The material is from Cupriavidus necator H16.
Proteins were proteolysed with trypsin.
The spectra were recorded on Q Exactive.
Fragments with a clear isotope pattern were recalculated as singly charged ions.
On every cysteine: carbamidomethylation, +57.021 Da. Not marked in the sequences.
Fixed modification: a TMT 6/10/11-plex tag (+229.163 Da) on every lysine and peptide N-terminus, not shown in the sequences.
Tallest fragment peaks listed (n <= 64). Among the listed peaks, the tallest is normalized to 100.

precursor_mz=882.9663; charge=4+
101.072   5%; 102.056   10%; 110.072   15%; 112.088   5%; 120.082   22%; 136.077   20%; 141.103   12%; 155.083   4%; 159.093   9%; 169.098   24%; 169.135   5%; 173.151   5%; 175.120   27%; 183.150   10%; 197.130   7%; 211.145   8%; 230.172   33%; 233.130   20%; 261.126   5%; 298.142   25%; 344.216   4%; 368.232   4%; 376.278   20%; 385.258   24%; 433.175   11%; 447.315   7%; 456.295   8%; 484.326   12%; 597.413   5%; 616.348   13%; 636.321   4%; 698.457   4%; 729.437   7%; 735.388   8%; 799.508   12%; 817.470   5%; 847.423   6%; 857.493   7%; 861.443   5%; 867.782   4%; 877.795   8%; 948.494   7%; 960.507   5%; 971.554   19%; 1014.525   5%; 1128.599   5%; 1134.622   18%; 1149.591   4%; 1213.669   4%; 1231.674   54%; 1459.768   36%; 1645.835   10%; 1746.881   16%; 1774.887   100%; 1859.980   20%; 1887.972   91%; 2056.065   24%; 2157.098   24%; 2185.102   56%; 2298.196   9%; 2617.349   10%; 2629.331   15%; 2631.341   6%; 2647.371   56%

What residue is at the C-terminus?
Arginine, i.e. R.

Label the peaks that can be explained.
175.120	y1
385.258	y3
484.326	y4
597.413	y5
698.457	y6
799.508	y7
971.554	y9
1134.622	y10
1231.674	y11
616.348	y11²⁺
344.216	b1
817.470	b6
1459.768	b11
1645.835	b12
1774.887	b13
1887.972	b14
2056.065	b16
2185.102	b17
2298.196	b18
1149.591	b18²⁺
368.232	y3-NH3
1213.669	y11-H2O
1859.980	a14
141.103	PA-CO internal
169.098	PA internal
169.135	VP-CO internal
183.150	LP-CO internal
197.130	VP internal
211.145	LP internal
233.130	PY-CO internal
261.126	PY internal
298.142	PAE internal
433.175	PYGD internal
102.056	Imm-E
112.088	Imm-R-NH3
136.077	Imm-Y
159.093	Imm-W
230.172	tag ion

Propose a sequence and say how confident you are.
NTGTLTLEREDWELPAELPYGDTTLVPLR
Estimated confidence: confident

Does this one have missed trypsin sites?
Uncut after R9; total 1.

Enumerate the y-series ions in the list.
y1, y3, y4, y5, y6, y7, y9, y10 and y11.

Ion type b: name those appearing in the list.
b1, b6, b11, b12, b13, b14, b16, b17 and b18.